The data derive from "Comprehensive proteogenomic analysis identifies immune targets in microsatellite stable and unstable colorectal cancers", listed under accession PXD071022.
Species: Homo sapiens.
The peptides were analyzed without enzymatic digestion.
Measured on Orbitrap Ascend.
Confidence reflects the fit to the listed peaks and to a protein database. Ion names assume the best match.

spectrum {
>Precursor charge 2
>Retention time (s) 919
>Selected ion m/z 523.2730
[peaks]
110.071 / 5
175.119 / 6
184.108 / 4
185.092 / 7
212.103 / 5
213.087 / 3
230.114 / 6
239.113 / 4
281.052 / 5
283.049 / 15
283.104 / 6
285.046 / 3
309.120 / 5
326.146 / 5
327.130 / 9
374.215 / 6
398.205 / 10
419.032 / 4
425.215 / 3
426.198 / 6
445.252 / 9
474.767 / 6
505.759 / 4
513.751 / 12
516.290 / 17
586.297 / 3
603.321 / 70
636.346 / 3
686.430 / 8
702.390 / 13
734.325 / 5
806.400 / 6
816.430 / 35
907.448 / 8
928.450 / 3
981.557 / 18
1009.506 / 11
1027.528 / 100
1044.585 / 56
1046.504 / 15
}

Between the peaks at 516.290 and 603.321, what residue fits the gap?
The gap comes to 87.031. The residue that fits is serine (S), residue mass 87.032.

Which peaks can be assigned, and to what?
175.119 y1; 374.215 y3; 445.252 y4; 516.290 y5; 603.321 y6; 702.390 y7; 816.430 y8; 230.114 b2; 586.297 y6-NH3; 212.103 b2-H2O; 213.087 b2-NH3; 326.146 b3-H2O; 327.130 b3-NH3; 425.215 b4-H2O; 426.198 b4-NH3

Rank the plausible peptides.
QTNVSAAAQR (confident, 99%)

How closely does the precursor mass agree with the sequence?
The m/z should be 523.2729 in theory, so the error is +0.2 ppm.